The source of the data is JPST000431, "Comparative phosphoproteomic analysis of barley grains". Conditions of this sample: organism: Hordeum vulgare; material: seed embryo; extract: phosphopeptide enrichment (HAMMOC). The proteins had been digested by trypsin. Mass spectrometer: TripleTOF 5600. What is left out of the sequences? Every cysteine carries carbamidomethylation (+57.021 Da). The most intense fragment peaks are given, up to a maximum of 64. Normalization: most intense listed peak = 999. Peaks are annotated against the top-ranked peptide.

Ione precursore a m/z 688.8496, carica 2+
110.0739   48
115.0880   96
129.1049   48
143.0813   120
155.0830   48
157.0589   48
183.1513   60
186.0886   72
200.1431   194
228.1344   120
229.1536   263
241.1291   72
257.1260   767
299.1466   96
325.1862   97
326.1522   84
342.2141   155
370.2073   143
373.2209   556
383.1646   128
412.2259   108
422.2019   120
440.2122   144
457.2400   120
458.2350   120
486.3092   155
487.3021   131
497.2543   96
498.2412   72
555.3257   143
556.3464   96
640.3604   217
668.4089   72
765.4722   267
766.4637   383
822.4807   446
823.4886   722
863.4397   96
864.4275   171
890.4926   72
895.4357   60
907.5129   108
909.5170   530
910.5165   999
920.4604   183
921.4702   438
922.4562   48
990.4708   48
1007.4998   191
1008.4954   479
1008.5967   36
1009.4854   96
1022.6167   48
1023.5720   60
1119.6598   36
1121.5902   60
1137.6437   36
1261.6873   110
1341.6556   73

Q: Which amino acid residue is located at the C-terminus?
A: Arginine (R).

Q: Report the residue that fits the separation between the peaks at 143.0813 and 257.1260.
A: The two peaks differ by 114.0447; this matches asparagine (N), residue mass 114.0429.

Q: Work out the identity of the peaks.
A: {"373.2209": "y(3)", "486.3092": "y(4)", "863.4397": "y(7)", "920.4604": "y(8)", "1007.4998": "y(9)", "143.0813": "b(2)", "257.1260": "b(3)", "370.2073": "b(4)", "457.2400": "b(5)", "555.3257": "y(5)-H3PO4", "668.4089": "y(6)-H3PO4", "765.4722": "y(7)-H3PO4", "822.4807": "y(8)-H3PO4", "909.5170": "y(9)-H3PO4", "990.4708": "y(9)-NH3", "1022.6167": "y(10)-H3PO4", "440.2122": "b(5)-NH3", "115.0880": "a(2)", "342.2141": "a(4)"}

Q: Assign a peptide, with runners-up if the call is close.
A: AANLSGPLS[+79.9663]LPTR 0.99

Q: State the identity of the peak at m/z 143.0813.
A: The ion b(2) gives the peak at m/z 143.0813; it corresponds to the first 2 residues (AA), charge 1+.

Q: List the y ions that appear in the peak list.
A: y3, y4, y7, y8 and y9.

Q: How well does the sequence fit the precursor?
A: Theory gives m/z 688.8503; the error is then -1.0 ppm.